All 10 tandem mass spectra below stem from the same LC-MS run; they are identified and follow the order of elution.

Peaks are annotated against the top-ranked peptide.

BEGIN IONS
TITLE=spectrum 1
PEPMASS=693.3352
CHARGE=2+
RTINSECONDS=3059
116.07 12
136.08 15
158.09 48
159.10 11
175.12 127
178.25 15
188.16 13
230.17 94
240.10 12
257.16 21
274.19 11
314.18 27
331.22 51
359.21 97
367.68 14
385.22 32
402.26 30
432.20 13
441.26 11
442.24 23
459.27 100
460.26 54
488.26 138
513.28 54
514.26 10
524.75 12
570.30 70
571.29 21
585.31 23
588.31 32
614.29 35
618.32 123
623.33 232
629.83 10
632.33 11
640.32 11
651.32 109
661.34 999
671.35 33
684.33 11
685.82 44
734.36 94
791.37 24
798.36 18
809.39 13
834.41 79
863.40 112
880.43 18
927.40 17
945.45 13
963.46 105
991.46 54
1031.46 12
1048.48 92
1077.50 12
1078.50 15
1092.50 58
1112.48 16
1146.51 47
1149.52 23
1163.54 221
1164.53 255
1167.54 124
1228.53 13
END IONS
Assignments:
- y1 +R, 175.12
- y2 +V, 274.19
- y4 +QG, 459.27
- y5 +E, 588.31
- b1 +(+229.16)-E, 359.21
- b2 +E, 488.26
- b3 +Y, 651.32
- b4 +M(+15.99), 798.36
- b5 +E, 927.40
- b7 +QG, 1112.48
- y1-NH3, 158.09
- y2-NH3, 257.16
- y3-NH3, 314.18
- y4-H2O, 441.26
- y4-NH3, 442.24
- y5-H2O, 570.30
- y5-NH3, 571.29
- y6-CH4SO, 671.35
- y7-CH4SO, 834.41
- y8-CH4SO, 963.46
- b4-CH4SO, 734.36
- b5-CH4SO, 863.40
- b6-CH4SO, 991.46
- b7-CH4SO, 1048.48
- a1, 331.22
- a2, 460.26
- a3, 623.33
- precursor-CH4SO++, 661.34
- precursor-H2O++, 684.33
- imm(Y), 136.08
- cleaved tag, 230.17
Proposed peptide: (+229.16)-EEYM(+15.99)EQGVR (prob. 0.99)
Molecular formula: C55[13C]4H93N14[15N]O21S
Calculated monoisotopic mass: 1384.6496 Da
Bonds covered: 7 of 8
Species: Desulfitobacterium hafniense
Observed mass: 1384.656 Da

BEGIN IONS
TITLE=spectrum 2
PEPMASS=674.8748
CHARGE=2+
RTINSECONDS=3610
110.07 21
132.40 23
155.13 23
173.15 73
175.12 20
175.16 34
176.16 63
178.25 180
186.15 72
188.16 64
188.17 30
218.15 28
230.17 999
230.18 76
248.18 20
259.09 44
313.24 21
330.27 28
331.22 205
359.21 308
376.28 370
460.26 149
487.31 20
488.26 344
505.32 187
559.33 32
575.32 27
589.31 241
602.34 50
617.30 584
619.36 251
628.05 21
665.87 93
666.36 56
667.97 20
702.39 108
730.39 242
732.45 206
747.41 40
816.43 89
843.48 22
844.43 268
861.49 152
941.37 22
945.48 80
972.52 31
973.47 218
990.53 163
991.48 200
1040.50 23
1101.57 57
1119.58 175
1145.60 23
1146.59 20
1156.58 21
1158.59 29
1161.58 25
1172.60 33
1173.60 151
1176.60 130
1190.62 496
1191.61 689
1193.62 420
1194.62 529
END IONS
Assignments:
- y1 +K(+229.16), 376.28
- y2 +E, 505.32
- y3 +N, 619.36
- y4 +L, 732.45
- y5 +E, 861.49
- y6 +E, 990.53
- b1 +(+229.16)-E, 359.21
- b2 +E, 488.26
- b3 +E, 617.30
- b4 +L, 730.39
- b5 +N, 844.43
- b6 +E, 973.47
- y2-H2O, 487.31
- y3-NH3, 602.34
- y5-H2O, 843.48
- y6-H2O, 972.52
- a1, 331.22
- a2, 460.26
- a3, 589.31
- a4, 702.39
- a5, 816.43
- a6, 945.48
- precursor-H2O++, 665.87
- precursor-NH3++, 666.36
- int. EE, 259.09
- cleaved tag, 230.17
Proposed peptide: (+229.16)-EEELNEK(+229.16) (prob. 0.99)
Molecular formula: C52[13C]8H99N11[15N]2O21
Calculated monoisotopic mass: 1347.7288 Da
Bonds covered: 6 of 6
Species: Desulfitobacterium hafniense
Observed mass: 1347.735 Da

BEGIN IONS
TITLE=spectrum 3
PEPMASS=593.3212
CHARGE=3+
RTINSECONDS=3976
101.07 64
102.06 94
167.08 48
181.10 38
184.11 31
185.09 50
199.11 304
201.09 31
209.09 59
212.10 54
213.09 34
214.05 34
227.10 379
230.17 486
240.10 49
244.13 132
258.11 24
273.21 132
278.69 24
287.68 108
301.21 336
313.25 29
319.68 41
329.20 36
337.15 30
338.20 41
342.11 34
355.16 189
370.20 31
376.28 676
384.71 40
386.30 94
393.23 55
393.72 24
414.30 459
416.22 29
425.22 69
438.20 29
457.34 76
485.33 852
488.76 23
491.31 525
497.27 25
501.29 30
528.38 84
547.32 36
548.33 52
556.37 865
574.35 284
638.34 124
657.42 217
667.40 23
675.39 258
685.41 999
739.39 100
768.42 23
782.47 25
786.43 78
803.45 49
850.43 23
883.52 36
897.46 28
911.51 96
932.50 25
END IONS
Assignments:
- y1 +K(+229.16), 376.28
- y2 +D, 491.31
- y3 +M(+15.99), 638.34
- y3++, 319.68
- y4 +T, 739.39
- y4++, 370.20
- b1 +(+229.16)-A, 301.21
- b2 +L, 414.30
- b3 +A, 485.33
- b4 +A, 556.37
- b5 +E, 685.41
- b6 +P, 782.47
- b7 +E, 911.51
- y3-CH4SO, 574.35
- y3-CH4SO++, 287.68
- y4-CH4SO, 675.39
- y4-CH4SO++, 338.20
- y5-CH4SO, 803.45
- y5-NH3, 850.43
- y5-H2O++, 425.22
- y6-CH4SO, 932.50
- b5-H2O, 667.40
- a1, 273.21
- a2, 386.30
- a3, 457.34
- a4, 528.38
- a5, 657.42
- a7, 883.52
- int. EP-CO, 199.11
- int. AE, 201.09
- int. EP-H2O, 209.09
- int. EP, 227.10
- int. EQ-H2O, 240.10
- int. EQ, 258.11
- int. PEQ-H2O, 337.15
- int. PEQ, 355.16
- imm(Q), 101.07
- imm(E), 102.06
- cleaved tag, 230.17
Proposed peptide: (+229.16)-ALAAEPEQTM(+15.99)DK(+229.16) (prob. 0.99)
Molecular formula: C70[13C]8H130N16[15N]2O26S
Calculated monoisotopic mass: 1776.9333 Da
Bonds covered: 11 of 11
Species: Desulfitobacterium hafniense
Observed mass: 1776.942 Da

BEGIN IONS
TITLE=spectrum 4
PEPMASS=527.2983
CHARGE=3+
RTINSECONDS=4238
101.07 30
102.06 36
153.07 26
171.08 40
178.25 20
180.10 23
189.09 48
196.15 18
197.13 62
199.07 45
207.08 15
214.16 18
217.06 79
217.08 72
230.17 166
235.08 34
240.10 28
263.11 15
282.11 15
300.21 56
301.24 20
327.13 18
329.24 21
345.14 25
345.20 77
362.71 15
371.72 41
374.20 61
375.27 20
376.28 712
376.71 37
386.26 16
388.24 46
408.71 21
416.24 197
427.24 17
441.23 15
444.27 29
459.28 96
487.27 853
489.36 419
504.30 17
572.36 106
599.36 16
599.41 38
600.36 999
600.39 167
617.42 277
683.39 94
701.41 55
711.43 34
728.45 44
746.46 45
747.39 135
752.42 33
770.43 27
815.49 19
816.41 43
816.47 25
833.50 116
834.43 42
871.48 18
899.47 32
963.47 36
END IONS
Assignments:
- y1 +K(+229.16), 376.28
- y2 +I, 489.36
- y3 +Q, 617.42
- y4 +E, 746.46
- y5 +S, 833.50
- b1 +(+229.16)-D, 345.20
- b2 +A, 416.24
- b3 +A, 487.27
- b4 +L, 600.36
- b5 +M(+15.99), 747.39
- b6 +S, 834.43
- b7 +E, 963.47
- y3-H2O, 599.41
- y3-NH3, 600.39
- y4-H2O, 728.45
- y5-H2O, 815.49
- y5-NH3, 816.47
- b5-CH4SO, 683.39
- b6-CH4SO, 770.43
- b6-H2O, 816.41
- b7-CH4SO, 899.47
- a2, 388.24
- a3, 459.28
- a4, 572.36
- int. SE-CO, 189.09
- int. SE-H2O, 199.07
- int. M(+15.99)S-CO, 207.08
- int. M(+15.99)S-H2O, 217.06
- int. SE, 217.08
- int. M(+15.99)S, 235.08
- int. SEQ-H2O, 327.13
- int. SEQ, 345.14
- imm(Q), 101.07
- imm(E), 102.06
- cleaved tag, 230.17
Proposed peptide: (+229.16)-DAALM(+15.99)SEQIK(+229.16) (prob. 0.99)
Molecular formula: C62[13C]8H120N14[15N]2O22S
Calculated monoisotopic mass: 1578.8693 Da
Bonds covered: 9 of 9
Species: Desulfitobacterium hafniense
Observed mass: 1578.873 Da

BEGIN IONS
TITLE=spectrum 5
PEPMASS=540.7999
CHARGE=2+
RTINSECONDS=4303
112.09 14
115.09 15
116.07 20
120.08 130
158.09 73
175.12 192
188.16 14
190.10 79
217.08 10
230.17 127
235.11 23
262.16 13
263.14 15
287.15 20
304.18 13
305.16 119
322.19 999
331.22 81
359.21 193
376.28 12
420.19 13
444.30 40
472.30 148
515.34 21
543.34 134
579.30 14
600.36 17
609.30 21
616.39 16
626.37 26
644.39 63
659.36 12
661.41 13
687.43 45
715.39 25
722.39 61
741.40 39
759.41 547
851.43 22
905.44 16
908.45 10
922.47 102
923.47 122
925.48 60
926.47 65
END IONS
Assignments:
- y1 +R, 175.12
- y2 +F, 322.19
- y5 +ATD, 609.30
- y6 +L, 722.39
- b1 +(+229.16)-E, 359.21
- b2 +L, 472.30
- b3 +A, 543.34
- b4 +T, 644.39
- b5 +D, 759.41
- y1-NH3, 158.09
- y2-H2O, 304.18
- y2-NH3, 305.16
- y3-NH3, 420.19
- b4-H2O, 626.37
- b5-H2O, 741.40
- a1, 331.22
- a2, 444.30
- a3, 515.34
- a4, 616.39
- int. TD, 217.08
- imm(R-NH3), 112.09
- imm(F), 120.08
- cleaved tag, 230.17
Proposed peptide: (+229.16)-ELATDFR (prob. 0.99)
Molecular formula: C45[13C]4H78N11[15N]O15
Calculated monoisotopic mass: 1079.5814 Da
Bonds covered: 6 of 6
Species: Desulfitobacterium hafniense
Observed mass: 1079.585 Da

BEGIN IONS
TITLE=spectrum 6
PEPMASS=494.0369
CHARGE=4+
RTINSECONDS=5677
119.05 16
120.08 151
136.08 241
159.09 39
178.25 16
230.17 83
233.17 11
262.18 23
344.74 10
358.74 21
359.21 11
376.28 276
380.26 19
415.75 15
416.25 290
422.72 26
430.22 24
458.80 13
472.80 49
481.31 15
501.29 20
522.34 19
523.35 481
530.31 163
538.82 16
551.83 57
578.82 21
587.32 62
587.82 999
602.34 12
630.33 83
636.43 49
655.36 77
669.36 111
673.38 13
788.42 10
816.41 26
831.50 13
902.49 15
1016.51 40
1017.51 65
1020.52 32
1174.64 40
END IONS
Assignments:
- y1 +K(+229.16), 376.28
- y2 +F, 523.35
- y2++, 262.18
- y3 +L, 636.43
- b2++ +(+229.16)-K(+229.16)E, 358.74
- b3 +D, 831.50
- b3++, 416.25
- b4++ +L, 472.80
- b5++ +D, 530.31
- b6 +D, 1174.64
- b6++, 587.82
- b7++ +Y, 669.36
- b6-H2O++, 578.82
- imm(F), 120.08
- imm(Y), 136.08
- cleaved tag, 230.17
Proposed peptide: (+229.16)-K(+229.16)EDLDDYLFK(+229.16) (prob. 0.99)
Molecular formula: C83[13C]12H148N15[15N]3O26
Calculated monoisotopic mass: 1972.1126 Da
Bonds covered: 8 of 9
Species: Desulfitobacterium hafniense
Observed mass: 1972.118 Da

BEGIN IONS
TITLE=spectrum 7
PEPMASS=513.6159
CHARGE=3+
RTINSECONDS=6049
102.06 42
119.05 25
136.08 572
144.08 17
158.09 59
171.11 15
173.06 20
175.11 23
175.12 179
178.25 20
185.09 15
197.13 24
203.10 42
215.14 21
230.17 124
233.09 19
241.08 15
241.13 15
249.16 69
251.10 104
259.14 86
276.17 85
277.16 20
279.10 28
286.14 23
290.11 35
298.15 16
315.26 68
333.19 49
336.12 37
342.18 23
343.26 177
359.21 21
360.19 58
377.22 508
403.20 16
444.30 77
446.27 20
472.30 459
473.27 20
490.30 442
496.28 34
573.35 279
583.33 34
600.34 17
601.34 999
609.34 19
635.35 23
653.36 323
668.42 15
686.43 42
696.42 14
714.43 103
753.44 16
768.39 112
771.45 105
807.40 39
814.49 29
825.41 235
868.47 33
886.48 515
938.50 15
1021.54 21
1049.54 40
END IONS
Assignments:
- y1 +R, 175.12
- y2 +T, 276.17
- y3 +T, 377.22
- y4 +L, 490.30
- y5 +Y, 653.36
- y6 +D, 768.39
- y7 +G, 825.41
- y8 +L, 938.50
- b1 +(+229.16)-L, 343.26
- b2 +E, 472.30
- b3 +E, 601.34
- b4 +L, 714.43
- b5 +G, 771.45
- b6 +D, 886.48
- b7 +Y, 1049.54
- y1-NH3, 158.09
- y2-NH3, 259.14
- y3-H2O, 359.21
- y3-NH3, 360.19
- y4-NH3, 473.27
- y5-H2O, 635.35
- y7-H2O, 807.40
- b3-H2O, 583.33
- b4-H2O, 696.42
- b5-H2O, 753.44
- b6-H2O, 868.47
- a1, 315.26
- a2, 444.30
- a3, 573.35
- a4, 686.43
- a7, 1021.54
- int. LG, 171.11
- int. GD, 173.06
- int. TT-CO, 175.11
- int. TT-H2O, 185.09
- int. LT-H2O, 197.13
- int. TT, 203.10
- int. LT, 215.14
- int. YL-CO, 249.16
- int. DY-CO, 251.10
- int. YL, 277.16
- int. DY, 279.10
- int. LGD, 286.14
- int. GDY, 336.12
- imm(E), 102.06
- imm(Y), 136.08
- cleaved tag, 230.17
Proposed peptide: (+229.16)-LEELGDYLTTR (prob. 0.99)
Molecular formula: C65[13C]4H112N15[15N]O23
Calculated monoisotopic mass: 1537.8191 Da
Bonds covered: 10 of 10
Species: Desulfitobacterium hafniense
Observed mass: 1537.826 Da

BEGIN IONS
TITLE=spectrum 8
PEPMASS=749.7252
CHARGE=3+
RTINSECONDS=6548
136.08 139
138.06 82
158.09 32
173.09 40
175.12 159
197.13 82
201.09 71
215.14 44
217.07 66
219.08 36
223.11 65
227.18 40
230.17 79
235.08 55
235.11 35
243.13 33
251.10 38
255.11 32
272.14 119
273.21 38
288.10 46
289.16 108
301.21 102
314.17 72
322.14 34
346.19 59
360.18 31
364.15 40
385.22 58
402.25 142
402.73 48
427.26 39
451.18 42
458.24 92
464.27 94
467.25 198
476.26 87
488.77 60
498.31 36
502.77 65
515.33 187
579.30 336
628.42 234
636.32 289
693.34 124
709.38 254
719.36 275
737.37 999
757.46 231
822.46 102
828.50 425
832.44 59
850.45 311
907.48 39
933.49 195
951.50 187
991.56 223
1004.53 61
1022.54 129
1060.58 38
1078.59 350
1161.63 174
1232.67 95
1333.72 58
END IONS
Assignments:
- y1 +R, 175.12
- y2 +N, 289.16
- y3 +L, 402.25
- y4 +L, 515.33
- y5 +I, 628.42
- y6 +E, 757.46
- y7 +A, 828.50
- y8 +Y, 991.56
- y9 +S, 1078.59
- b1 +(+229.16)-A, 301.21
- b2 +Y, 464.27
- b3 +D, 579.30
- b4 +G, 636.32
- b5 +T, 737.37
- b6 +I, 850.45
- b7 +T, 951.50
- b8 +A, 1022.54
- y1-NH3, 158.09
- y2-NH3, 272.14
- y3-NH3, 385.22
- y4-NH3, 498.31
- y9-H2O, 1060.58
- y10-CH4SO, 1161.63
- y11-CH4SO, 1232.67
- y12-CH4SO, 1333.72
- b5-H2O, 719.36
- b6-H2O, 832.44
- b7-H2O, 933.49
- b8-H2O, 1004.53
- a1, 273.21
- a5, 709.38
- a6, 822.46
- int. TA, 173.09
- int. TI-H2O, 197.13
- int. AE, 201.09
- int. TI, 215.14
- int. M(+15.99)S-H2O, 217.07
- int. AM(+15.99), 219.08
- int. SY-CO, 223.11
- int. IL, 227.18
- int. M(+15.99)S, 235.08
- int. YA, 235.11
- int. EI, 243.13
- int. SY, 251.10
- int. AEI, 314.17
- int. SYA, 322.14
- int. YAE, 364.15
- int. AEIL, 427.26
- int. SYAE, 451.18
- imm(Y), 136.08
- cleaved tag, 230.17
Proposed peptide: (+229.16)-AYDGTITAM(+15.99)SYAEILLNR (prob. 0.99)
Molecular formula: C96[13C]4H160N23[15N]O32S
Calculated monoisotopic mass: 2246.1456 Da
Bonds covered: 17 of 17
Species: Desulfitobacterium hafniense
Observed mass: 2246.154 Da

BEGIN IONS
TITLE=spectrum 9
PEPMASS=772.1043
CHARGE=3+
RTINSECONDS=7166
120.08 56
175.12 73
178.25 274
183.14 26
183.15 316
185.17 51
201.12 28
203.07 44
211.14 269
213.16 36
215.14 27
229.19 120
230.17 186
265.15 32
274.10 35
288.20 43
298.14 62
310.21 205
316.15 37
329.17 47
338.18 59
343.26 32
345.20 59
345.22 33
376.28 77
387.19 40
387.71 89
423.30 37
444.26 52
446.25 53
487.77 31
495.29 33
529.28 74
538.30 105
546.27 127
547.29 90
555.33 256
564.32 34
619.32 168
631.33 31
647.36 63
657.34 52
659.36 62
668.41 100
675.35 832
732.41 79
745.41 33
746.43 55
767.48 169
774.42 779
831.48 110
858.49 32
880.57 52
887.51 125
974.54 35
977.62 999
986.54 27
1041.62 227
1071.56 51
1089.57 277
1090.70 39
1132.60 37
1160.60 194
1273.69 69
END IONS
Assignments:
- y1 +R, 175.12
- y2 +L, 288.20
- y5 +PSM(+15.99), 619.32
- y6 +I, 732.41
- y7 +V, 831.48
- y9 +PI, 1041.62
- b1 +(+229.16)-D, 345.20
- b2 +T, 446.25
- b3 +T, 547.29
- b4 +Q, 675.35
- b5 +V, 774.42
- b6 +L, 887.51
- b7 +S, 974.54
- b8 +D, 1089.57
- b9 +A, 1160.60
- b10 +L, 1273.69
- y5-CH4SO, 555.33
- y6-CH4SO, 668.41
- y7-CH4SO, 767.48
- y8-CH4SO, 880.57
- y9-CH4SO, 977.62
- y10-CH4SO, 1090.70
- b3-H2O, 529.28
- b4-H2O, 657.34
- b8-H2O, 1071.56
- a4, 647.36
- a5, 746.43
- a9, 1132.60
- int. LP-CO, 183.15
- int. VL-CO, 185.17
- int. LS, 201.12
- int. SD, 203.07
- int. LP, 211.14
- int. VL, 213.16
- int. SDA, 274.10
- int. LSD-H2O, 298.14
- int. PIV, 310.21
- int. LSD, 316.15
- int. LSDA, 387.19
- int. LPIV, 423.30
- cleaved tag, 230.17
Proposed peptide: (+229.16)-DTTQVLSDALPIVIPSM(+15.99)LR (prob. 0.99)
Molecular formula: C99[13C]4H177N24[15N]O32S
Calculated monoisotopic mass: 2313.2817 Da
Bonds covered: 15 of 18
Species: Desulfitobacterium hafniense
Observed mass: 2313.291 Da

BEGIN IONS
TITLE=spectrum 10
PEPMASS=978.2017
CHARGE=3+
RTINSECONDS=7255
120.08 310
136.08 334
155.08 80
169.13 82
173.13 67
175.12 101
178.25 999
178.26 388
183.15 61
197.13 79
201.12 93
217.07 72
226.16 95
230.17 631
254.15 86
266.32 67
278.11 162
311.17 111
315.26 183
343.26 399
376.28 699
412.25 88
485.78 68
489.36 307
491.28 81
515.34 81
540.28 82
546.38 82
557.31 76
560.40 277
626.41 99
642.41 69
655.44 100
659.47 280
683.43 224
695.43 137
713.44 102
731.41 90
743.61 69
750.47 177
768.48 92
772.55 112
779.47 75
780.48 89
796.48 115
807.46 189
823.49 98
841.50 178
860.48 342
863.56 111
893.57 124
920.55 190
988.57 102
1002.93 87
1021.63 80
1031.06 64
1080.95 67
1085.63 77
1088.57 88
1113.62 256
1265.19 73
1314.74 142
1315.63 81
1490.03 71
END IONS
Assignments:
- y1 +K(+229.16), 376.28
- y2 +L, 489.36
- y3 +A, 560.40
- y4 +V, 659.47
- y5 +I, 772.55
- b1 +(+229.16)-I, 343.26
- b4 +PVS, 626.41
- b5 +S, 713.44
- b6 +M(+15.99), 860.48
- b9 +PGV, 1113.62
- b5-H2O, 695.43
- b6-CH4SO, 796.48
- a1, 315.26
- a9, 1085.63
- int. PGV, 254.15
- imm(Y), 136.08
- cleaved tag, 230.17
Proposed peptide: (+229.16)-IPVSSM(+15.99)PGVYNYSLDEYIVALK(+229.16) (prob. 0.90)
Molecular formula: C130[13C]8H216N26[15N]2O39S
Calculated monoisotopic mass: 2931.5709 Da
Bonds covered: 10 of 21
Species: Desulfitobacterium hafniense
Observed mass: 2931.583 Da

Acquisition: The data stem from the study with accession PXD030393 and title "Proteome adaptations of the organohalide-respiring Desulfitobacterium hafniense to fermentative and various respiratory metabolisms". organism=Desulfitobacterium hafniense DCB-2. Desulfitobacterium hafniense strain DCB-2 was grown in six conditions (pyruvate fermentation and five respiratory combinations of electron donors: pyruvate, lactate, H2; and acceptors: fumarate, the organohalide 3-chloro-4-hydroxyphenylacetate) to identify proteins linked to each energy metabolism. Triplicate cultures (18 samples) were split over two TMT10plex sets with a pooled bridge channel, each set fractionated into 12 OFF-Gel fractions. Conditions of this sample: strain: DCB-2; material: cells; extract: OFF-Gel peptide fraction; fraction: 01. Proteins were proteolysed with trypsin. Note that the data were acquired on Orbitrap Fusion Lumos with HCD fragmentation.